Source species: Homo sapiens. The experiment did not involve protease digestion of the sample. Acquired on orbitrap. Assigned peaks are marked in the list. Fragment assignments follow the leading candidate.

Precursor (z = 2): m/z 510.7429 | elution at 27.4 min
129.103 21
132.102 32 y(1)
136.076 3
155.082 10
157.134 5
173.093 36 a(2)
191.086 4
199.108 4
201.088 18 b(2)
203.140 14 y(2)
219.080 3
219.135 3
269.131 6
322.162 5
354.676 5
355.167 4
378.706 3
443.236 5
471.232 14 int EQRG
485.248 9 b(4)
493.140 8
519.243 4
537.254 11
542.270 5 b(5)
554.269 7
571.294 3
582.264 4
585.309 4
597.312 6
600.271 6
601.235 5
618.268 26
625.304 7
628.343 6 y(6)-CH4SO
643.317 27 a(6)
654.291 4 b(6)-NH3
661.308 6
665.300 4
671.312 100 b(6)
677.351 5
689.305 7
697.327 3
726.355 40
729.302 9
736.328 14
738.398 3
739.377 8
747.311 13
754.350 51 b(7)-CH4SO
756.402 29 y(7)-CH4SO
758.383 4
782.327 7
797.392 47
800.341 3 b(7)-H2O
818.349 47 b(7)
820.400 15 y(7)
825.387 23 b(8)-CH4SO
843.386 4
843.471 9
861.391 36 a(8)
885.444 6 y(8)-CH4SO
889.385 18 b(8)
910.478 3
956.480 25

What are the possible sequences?
AEQRGEM[Oxidation]AL
ID confidence: 0.99

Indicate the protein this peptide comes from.
Keratin, type II cytoskeletal 6A (KRT6A, P02538), residues 412 to 420 (shared; other genes: 3).

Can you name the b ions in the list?
b2, b4, b5, b6, b7 and b8.